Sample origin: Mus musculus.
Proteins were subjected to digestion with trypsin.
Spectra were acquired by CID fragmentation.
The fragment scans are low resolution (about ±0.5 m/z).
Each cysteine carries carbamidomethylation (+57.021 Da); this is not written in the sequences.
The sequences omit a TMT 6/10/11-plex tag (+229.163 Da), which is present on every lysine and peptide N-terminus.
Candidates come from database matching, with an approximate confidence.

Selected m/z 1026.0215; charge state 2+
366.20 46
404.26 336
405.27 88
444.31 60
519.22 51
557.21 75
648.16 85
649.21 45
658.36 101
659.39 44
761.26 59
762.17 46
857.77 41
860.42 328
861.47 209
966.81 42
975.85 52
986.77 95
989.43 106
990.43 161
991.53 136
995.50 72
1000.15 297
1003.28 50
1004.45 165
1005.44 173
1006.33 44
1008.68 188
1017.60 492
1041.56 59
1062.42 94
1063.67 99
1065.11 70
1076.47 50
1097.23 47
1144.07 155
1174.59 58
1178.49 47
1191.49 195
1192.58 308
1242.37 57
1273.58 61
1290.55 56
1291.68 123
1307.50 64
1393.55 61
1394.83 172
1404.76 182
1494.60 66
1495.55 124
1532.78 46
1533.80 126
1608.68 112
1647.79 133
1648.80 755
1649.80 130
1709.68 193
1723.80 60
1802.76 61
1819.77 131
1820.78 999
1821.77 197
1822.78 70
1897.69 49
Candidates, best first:
#1 LTLTSDESTLIEDGN[+0.9840]GR	0.98
Mods: deamidation on N15 | Elemental formula: C82[13C]4H144N21[15N]O35 | Precursor error: +0.8 ppm | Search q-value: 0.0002 | Protein match: Serine incorporator 1 (Serinc1, Q9QZI8) | Precursor neutral mass: 2050.028 Da | Residues the ladder does not order: L1-T2, S5-D6, T9-L10, G14-N15, G16-R17
Annotation: 404.26 y4; 860.42 b6; 861.47 b6 iso1; 1191.49 y11; 1647.79 b13; 1819.77 b15; 989.43 b7; 658.36 b4; 1062.42 y10; 405.27 y4 iso1; 648.16 y6; 557.21 b3; 1494.60 y14; 1273.58 b10-NH3; 1802.76 b15-NH3; 1393.55 y13; 444.31 b2; 761.26 y7; 1174.59 y11-NH3; 1290.55 b10; 519.22 y5; 1076.47 b8; 1532.78 b12; 649.21 y6 iso1; 659.39 b4 iso1